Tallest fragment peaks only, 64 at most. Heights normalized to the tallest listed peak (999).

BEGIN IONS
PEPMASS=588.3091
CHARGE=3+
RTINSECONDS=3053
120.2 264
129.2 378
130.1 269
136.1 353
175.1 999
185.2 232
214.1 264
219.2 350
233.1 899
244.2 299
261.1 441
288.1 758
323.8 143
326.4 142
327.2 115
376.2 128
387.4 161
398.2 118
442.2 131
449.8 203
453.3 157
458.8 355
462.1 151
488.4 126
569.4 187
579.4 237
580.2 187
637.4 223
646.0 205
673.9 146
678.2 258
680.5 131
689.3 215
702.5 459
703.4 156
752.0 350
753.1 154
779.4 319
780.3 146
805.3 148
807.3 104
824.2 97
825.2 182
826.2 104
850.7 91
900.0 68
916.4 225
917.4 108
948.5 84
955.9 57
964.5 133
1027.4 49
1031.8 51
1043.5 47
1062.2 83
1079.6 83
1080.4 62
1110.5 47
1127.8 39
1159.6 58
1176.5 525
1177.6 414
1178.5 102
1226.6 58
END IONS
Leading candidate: IFVGGLPYHTTDSSLR
Estimated confidence: secure, 99%
Close rivals: none in contention
Modifications: none | Elemental formula: C80H123N21O24 | Calculated monoisotopic mass: 1761.9050 Da | Backbone bonds with an ion: 10 of 15 | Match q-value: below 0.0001 | Observed mass: 1761.905 Da | Order taken from the database: I1-F2, G5-L6, T11-S14
Assignments: 120.2 (imm. F), 136.1 (imm. Y), 175.1 (y1), 233.1 (a2), 261.1 (b2), 288.1 (y2), 449.8 (y12 3+ or y8-H2O 2+), 458.8 (y8 2+), 673.9 (y12 2+), 678.2 (y6), 702.5 (y13 2+), 752.0 (y14 2+), 779.4 (y7), 780.3 (y7 isotope), 916.4 (y8), 917.4 (y8 isotope), 1079.6 (y9), 1080.4 (y9 isotope), 1159.6 (y10-NH3), 1176.5 (y10), 1177.6 (y10 isotope)

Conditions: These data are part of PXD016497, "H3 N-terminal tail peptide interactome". The sample was prepared from Xenopus laevis. Protein cleavage by trypsin. Acquired on Orbitrap Fusion with HCD. The fragment scans are low resolution (about ±0.5 m/z).